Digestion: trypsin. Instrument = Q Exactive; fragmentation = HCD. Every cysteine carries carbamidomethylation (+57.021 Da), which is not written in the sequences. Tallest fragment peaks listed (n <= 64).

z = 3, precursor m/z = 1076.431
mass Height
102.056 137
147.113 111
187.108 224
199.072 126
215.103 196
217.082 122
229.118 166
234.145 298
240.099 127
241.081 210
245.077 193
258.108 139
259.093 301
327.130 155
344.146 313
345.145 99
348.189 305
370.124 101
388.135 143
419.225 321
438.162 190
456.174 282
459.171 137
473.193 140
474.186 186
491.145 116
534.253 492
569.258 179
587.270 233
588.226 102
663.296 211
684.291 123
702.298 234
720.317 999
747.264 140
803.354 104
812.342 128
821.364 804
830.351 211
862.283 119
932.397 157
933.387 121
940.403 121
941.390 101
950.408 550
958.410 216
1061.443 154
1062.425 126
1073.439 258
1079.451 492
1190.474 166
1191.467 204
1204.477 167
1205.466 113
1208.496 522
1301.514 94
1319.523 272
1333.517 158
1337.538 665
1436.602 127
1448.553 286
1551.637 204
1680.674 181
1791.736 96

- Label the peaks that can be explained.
  147.113 = y1, 234.145 = y2, 348.189 = y3, 419.225 = y4, 534.253 = y5, 663.296 = y6, 720.317 = y7, 821.364 = y8, 950.408 = y9, 1079.451 = y10, 1208.496 = y11, 1337.538 = y12, 1436.602 = y13, 1551.637 = y14, 1680.674 = y15, 258.108 = b2, 345.145 = b3, 474.186 = b4, 587.270 = b5, 702.298 = b6, 830.351 = b7, 958.410 = b8, 1073.439 = b9, 1204.477 = b10, 1333.517 = b11, 1448.553 = b12, 803.354 = y8-H2O, 932.397 = y9-H2O, 933.387 = y9-NH3, 1061.443 = y10-H2O, 1062.425 = y10-NH3, 1190.474 = y11-H2O, 1191.467 = y11-NH3, 1319.523 = y12-H2O, 240.099 = b2-H2O, 241.081 = b2-NH3, 327.130 = b3-H2O, 456.174 = b4-H2O, 569.258 = b5-H2O, 684.291 = b6-H2O, 812.342 = b7-H2O, 940.403 = b8-H2O, 941.390 = b8-NH3, 102.056 = a1, 187.108 = int DV-CO, 199.072 = int SE-H2O, 215.103 = int DV, 217.082 = int SE, 229.118 = int LD, 245.077 = int ED, 259.093 = int EE, 344.146 = int EDV, 370.124 = int EEE-H2O, 388.135 = int EEE, 459.171 = int DVED, 491.145 = int DMED

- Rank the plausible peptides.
  EQSELDQQDMEDVEDVEEEETGEDANSK
Reliability: very high
Other candidates: nothing close